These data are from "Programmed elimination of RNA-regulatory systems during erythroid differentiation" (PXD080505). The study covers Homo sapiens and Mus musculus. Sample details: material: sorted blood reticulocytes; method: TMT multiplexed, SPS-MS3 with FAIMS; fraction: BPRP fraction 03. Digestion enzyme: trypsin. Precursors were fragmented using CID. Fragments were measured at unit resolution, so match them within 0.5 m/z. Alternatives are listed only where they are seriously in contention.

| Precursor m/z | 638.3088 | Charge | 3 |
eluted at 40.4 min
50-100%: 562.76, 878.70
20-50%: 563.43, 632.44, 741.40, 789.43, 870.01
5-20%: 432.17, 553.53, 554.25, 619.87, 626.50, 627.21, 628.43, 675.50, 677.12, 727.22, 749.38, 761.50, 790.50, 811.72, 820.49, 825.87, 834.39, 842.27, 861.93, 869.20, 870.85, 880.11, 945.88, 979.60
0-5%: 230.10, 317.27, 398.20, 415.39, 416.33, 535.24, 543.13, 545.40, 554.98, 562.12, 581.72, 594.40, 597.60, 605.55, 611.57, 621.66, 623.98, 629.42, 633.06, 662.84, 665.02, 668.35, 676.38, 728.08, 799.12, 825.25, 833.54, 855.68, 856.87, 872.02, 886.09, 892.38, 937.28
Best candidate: (tmt)-SVFPEQANNNEWAR and a sodium ion in place of a proton (+21.982 Da), position not fixed by the fragments (probable)
Marked peaks: [(317.27, "b1"), (416.33, "b2"), (432.17, "y3"), (545.40, "b3-H2O"), (554.25, "b8-H2O²⁺ or b8-NH3²⁺"), (562.76, "b8²⁺"), (563.43, "b3"), (675.50, "y5"), (676.38, "y5 isotope"), (677.12, "b10²⁺"), (741.40, "b11²⁺"), (749.38, "y12²⁺"), (789.43, "y6"), (790.50, "y6 isotope"), (799.12, "y13²⁺"), (834.39, "b12²⁺"), (870.01, "b13²⁺")]